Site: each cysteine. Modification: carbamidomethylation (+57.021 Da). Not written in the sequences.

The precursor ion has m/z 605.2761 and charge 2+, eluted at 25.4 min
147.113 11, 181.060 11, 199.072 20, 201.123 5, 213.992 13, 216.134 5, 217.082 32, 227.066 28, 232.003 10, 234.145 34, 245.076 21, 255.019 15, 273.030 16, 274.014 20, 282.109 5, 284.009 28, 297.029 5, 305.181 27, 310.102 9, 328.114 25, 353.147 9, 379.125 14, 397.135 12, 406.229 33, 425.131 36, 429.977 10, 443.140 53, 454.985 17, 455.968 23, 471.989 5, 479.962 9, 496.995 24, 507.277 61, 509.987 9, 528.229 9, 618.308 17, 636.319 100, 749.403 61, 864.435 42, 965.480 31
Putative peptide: EDTDLETTASK
Assignment confidence: almost certain
Other candidates: none in contention
Formula: C48H80N12O24
Source protein: ARF GTPase-activating protein GIT2 (GIT2, Q14161)
Location: 399-409
Taxon: Homo sapiens
Precursor neutral mass: 1208.538 Da
Residues the ladder does not order: E1-D2
Assignments: y1 +K at 147.113, y2 +S at 234.145, y3 +A at 305.181, y4 +T at 406.229, y5 +T at 507.277, y6 +E at 636.319, y7 +L at 749.403, y8 +D at 864.435, y9 +T at 965.480, b2 +ED at 245.076, y2-H2O at 216.134, y6-H2O at 618.308, b2-H2O at 227.066, b3-H2O at 328.114, b4-H2O at 443.140, a2 at 217.082

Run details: The origin of the sample is Homo sapiens. Fragmented by HCD.